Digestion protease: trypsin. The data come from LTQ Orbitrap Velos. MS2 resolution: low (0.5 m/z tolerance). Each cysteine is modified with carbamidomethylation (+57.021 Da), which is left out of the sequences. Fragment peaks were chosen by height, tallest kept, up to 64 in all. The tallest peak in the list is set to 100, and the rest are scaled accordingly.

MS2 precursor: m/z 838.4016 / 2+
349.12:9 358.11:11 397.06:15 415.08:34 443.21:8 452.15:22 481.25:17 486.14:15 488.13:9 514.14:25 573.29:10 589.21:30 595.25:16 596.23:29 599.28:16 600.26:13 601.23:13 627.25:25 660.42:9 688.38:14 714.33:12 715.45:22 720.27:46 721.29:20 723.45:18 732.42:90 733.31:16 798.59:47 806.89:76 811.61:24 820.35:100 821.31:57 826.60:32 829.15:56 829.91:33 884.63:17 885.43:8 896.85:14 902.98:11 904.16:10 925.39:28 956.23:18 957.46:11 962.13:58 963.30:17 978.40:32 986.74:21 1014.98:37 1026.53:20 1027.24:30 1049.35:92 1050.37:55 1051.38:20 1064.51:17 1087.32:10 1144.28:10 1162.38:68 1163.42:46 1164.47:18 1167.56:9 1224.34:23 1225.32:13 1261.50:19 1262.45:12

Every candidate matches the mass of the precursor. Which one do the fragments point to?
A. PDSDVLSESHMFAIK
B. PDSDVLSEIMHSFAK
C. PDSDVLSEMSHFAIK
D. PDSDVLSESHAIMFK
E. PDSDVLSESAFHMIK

B, PDSDVLSEIMHSFAK. Matched b and y ions: 12 for A, 17 for B, 12 for C, 11 for D and 11 for E.

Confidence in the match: confident, 99%
Assignments: 397.06 b4-H2O+; 415.08 b4+; 452.15 y4+; 486.14 a5+; 514.14 b5+; 589.21 y5+; 599.28 a6+; 627.25 b6+; 714.33 b7+; 720.27 y6+; 721.29 y6+ 13C; 732.42 y13++; 829.15 parent-H2O++; 956.23 b9+; 1049.35 y9+; 1050.37 y9+ 13C; 1087.32 b10+; 1162.38 y10+; 1163.42 y10+ 13C; 1224.34 b11+; 1225.32 b11+ 13C; 1261.50 y11+; 1262.45 y11+ 13C